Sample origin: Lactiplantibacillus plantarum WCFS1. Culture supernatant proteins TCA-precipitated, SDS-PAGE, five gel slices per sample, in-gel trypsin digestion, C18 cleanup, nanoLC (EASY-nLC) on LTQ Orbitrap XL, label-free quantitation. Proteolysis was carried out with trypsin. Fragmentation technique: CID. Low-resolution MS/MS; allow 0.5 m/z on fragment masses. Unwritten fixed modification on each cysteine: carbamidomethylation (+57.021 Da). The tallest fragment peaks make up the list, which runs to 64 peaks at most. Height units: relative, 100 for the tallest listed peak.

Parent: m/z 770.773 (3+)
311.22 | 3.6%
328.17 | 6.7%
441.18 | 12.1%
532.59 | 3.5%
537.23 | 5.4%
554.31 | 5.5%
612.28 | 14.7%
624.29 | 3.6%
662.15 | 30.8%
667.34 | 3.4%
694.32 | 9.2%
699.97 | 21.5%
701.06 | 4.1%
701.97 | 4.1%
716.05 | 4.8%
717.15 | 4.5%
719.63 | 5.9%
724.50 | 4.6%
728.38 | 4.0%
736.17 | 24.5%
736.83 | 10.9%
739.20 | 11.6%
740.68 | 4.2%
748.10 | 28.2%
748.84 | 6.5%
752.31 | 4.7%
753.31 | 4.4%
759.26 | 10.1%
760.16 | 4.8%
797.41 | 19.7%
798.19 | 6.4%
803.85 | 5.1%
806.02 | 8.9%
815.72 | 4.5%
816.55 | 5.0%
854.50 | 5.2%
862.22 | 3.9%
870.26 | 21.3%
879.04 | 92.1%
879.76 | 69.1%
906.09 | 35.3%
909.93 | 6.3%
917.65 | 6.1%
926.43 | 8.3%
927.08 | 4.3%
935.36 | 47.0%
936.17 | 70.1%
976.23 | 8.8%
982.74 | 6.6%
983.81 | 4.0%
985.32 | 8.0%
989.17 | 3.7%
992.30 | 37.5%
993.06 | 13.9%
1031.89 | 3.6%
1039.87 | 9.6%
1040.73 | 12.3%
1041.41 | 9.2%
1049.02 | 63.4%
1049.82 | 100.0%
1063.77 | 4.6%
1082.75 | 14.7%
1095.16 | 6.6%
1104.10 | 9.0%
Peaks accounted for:
| m/z | ion |
|---|---|
| 612.28 | y5 |
| 854.50 | y7 +NK |
| 662.15 | y11++ |
| 719.63 | y12++ +D |
| 748.10 | y13++ +G |
| 797.41 | y14++ +V |
| 879.04 | y15++ +Y |
| 935.36 | y16++ +I |
| 992.30 | y17++ +L |
| 1049.02 | y18++ +N |
| 699.97 | y18+++ |
| 328.17 | b3 +NVN |
| 441.18 | b4 +L |
| 554.31 | b5 +I |
| 816.55 | b7 +YV |
| 982.74 | b17++ |
| 1082.75 | b19++ +TV |
| 311.22 | b3-NH3 |
Candidate: NVNLIYVGDKLQVNKHQTVK
Probability: 0.99
Runners-up: none close
Modified residues: none
Molecular formula: C103H172N30O30
Calculated mass: 2309.2856 Da
Backbone bonds with an ion: 12 of 19
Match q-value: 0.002
From protein: Extracellular transglycosylase, with LysM peptidoglycan binding domain (lp_2847, F9URU9)
Organism: Lactiplantibacillus plantarum
Neutral mass: 2309.297 Da